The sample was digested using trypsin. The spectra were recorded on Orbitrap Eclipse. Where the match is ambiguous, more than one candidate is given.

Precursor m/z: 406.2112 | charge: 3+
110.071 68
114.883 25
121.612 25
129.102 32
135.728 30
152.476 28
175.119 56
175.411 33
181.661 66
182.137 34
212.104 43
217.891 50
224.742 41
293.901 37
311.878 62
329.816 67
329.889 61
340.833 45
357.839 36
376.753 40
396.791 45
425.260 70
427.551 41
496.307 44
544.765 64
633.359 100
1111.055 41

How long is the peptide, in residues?
Peptide length = 10 residues.

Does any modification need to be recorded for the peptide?
No modifications to list.

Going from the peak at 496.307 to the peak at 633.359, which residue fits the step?
The two peaks differ by 137.052; this matches histidine (H), residue mass 137.059.

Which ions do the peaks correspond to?
Imm-H = 110.071, y1 = 175.119, y3 = 425.260, y4 = 496.307, y9^2 = 544.765, y5 = 633.359

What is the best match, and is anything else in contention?
KPNEDHAHIR (confidence 0.99)

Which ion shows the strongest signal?
Ion y5 is the peak at m/z 633.359: the last 5 residues (HAHIR), charge 1+.